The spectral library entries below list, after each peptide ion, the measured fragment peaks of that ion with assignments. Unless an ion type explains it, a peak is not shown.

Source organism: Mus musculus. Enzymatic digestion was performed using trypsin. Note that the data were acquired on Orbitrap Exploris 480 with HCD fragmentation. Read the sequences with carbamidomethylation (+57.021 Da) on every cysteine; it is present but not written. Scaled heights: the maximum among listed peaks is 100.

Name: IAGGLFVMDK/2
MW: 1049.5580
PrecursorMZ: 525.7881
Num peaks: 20
120.081 23 imm. F
129.103 12 y_1-H2O
130.087 5 y_1-NH3
147.113 11 y_1
157.134 73 a_2
185.129 49 b_2
219.150 4 internal-FV-CO
228.133 8 internal-GGL
242.150 4 b_3
247.144 6 internal-FV
262.140 10 y_2
271.177 7 a_4
299.172 11 b_4
375.206 10 internal-GGLF
393.181 24 y_3
492.251 16 y_4
639.319 21 y_5
809.422 11 y_7
866.445 100 y_8
937.482 86 y_9
Conf.: near certain

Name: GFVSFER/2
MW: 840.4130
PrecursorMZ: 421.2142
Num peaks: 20
112.087 2 imm. R-NH3
120.081 54 imm. F
158.093 3 y_1-NH3
159.113 2 internal-VS-CO
169.098 3 internal-VS-H2O
175.119 26 y_1
177.102 91 a_2
187.108 5 internal-VS
205.098 38 b_2
207.115 2 internal-SF-CO
235.109 3 internal-SF
287.136 4 y_2-NH3
304.163 7 b_3
434.205 2 y_3-NH3
451.230 19 y_3
520.254 3 b_5-H2O
538.262 100 b_5
619.319 5 y_5-H2O
620.306 3 y_5-NH3
637.331 82 y_5
Conf.: very likely

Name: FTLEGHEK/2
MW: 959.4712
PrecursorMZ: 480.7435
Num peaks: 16
110.071 12 imm. H
120.081 100 imm. F
129.102 32 y_1-H2O
130.086 9 y_1-NH3
147.113 20 y_1
221.129 48 a_2
231.115 12 b_2-H2O
249.123 21 b_2
324.131 7 internal-EGH
356.686 7 y_6++
413.220 5 y_3
470.236 22 y_4
581.268 8 y_5-H2O
599.278 36 y_5
712.362 70 y_6
813.413 45 y_7
Conf.: near certain